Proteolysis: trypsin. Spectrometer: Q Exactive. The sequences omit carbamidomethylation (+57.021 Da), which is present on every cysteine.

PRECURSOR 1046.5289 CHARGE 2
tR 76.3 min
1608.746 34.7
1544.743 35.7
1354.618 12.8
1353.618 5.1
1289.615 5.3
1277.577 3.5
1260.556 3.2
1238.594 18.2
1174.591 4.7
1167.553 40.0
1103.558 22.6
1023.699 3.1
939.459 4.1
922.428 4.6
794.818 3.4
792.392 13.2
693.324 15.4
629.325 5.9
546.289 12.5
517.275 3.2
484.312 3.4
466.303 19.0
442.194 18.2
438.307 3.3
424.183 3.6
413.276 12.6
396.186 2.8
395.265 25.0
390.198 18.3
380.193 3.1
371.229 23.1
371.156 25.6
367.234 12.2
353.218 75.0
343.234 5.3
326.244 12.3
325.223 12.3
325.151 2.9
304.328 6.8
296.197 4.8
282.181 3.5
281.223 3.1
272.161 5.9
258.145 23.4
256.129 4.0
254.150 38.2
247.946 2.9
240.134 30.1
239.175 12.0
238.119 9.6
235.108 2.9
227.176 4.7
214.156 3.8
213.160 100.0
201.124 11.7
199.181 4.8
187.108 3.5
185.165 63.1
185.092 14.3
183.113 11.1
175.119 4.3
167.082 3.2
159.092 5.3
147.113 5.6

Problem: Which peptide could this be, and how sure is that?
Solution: VIISAPSADAPMFVM[+15.9949]GVNEK (prob. 0.99)

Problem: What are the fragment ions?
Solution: {"y1": 147.113, "PS-H2O internal": 167.082, "IS-H2O internal": 183.113, "PS internal": 185.092, "a2": 185.165, "II-CO internal": 199.181, "IS internal": 201.124, "b2": 213.160, "II internal": 227.176, "SAP-H2O internal": 238.119, "ISA-H2O internal": 254.150, "SAP internal": 256.129, "y2-H2O": 258.145, "ISA internal": 272.161, "b3": 326.244, "PSAD internal": 371.156, "y3": 390.198, "b4-H2O": 395.265, "b4": 413.276, "PSADA internal": 442.194, "b5-H2O": 466.303, "b5": 484.312, "y5": 546.289, "y6-CH4SO": 629.325, "y6": 693.324, "y7": 792.392, "y8-NH3": 922.428, "y8": 939.459, "y10-CH4SO": 1103.558, "y10": 1167.553, "y11-CH4SO": 1174.591, "y11": 1238.594, "y12-CH4SO": 1289.615, "y12": 1353.618, "y15-CH4SO": 1544.743, "y15": 1608.746}

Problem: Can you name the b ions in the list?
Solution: b2, b3, b4 and b5.

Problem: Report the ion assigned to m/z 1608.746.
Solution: Peak m/z 1608.746 -> y15: the last 15 residues (PSADAPMFVMGVNEK), charge 1+.

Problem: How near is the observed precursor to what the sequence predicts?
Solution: Calculation gives m/z 1046.5263, hence an error of +2.5 ppm.

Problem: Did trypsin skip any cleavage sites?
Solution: No missed sites.